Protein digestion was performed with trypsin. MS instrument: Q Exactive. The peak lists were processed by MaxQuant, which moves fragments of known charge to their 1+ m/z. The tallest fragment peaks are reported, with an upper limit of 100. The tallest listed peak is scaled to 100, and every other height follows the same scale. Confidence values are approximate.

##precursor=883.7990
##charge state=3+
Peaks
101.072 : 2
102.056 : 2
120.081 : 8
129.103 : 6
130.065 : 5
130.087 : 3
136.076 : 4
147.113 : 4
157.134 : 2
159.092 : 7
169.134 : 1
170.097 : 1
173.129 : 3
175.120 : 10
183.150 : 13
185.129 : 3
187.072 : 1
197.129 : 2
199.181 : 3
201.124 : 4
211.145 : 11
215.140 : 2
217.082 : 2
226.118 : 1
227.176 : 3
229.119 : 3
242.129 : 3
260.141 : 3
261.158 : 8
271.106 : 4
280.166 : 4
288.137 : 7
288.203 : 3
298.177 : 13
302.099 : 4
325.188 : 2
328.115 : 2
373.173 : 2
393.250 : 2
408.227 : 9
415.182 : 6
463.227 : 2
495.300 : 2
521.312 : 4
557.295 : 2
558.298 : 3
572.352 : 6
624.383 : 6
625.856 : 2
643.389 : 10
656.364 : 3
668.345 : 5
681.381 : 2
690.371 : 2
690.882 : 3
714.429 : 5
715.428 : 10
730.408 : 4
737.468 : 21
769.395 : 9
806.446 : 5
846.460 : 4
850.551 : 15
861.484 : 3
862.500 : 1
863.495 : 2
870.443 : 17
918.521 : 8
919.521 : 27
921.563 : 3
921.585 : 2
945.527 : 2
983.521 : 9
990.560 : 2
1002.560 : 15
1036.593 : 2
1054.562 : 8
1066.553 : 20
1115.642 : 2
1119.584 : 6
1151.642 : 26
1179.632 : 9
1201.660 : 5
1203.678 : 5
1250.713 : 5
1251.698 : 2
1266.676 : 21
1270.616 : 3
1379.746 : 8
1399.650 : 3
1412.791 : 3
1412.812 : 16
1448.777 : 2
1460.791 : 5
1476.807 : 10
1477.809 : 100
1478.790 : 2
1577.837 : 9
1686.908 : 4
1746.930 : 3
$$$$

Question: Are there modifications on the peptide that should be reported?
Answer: Yes. What should be reported: oxidation on M20.

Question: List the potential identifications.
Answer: {"SGRPLLIIADDVESEALTTM(+15.99)IFNK": "high, 99%"}

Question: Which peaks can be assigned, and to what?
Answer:
  102.056 imm. E
  120.081 imm. F
  129.103 y(1)-H2O
  130.087 y(1)-NH3
  147.113 y(1)
  261.158 y(2)
  302.099 int(ADD)
  408.227 y(3)
  415.182 int(IADD)
  521.312 y(4)
  624.383 b(6)
  625.856 b(12) 2+
  668.345 y(5)
  681.381 b(13)-H2O 2+
  690.371 b(13) 2+
  737.468 b(7)
  769.395 y(6)
  806.446 y(7)-CH4SO
  850.551 b(8)
  870.443 y(7)
  919.521 y(8)-CH4SO
  921.585 b(9)
  983.521 y(8)
  990.560 y(9)-CH4SO
  1054.562 y(9)
  1151.642 b(11)
  1250.713 b(12)
  1270.616 y(11)
  1379.746 b(13)
  1399.650 y(12)
  1448.777 b(14)-H2O
  1577.837 b(15)-H2O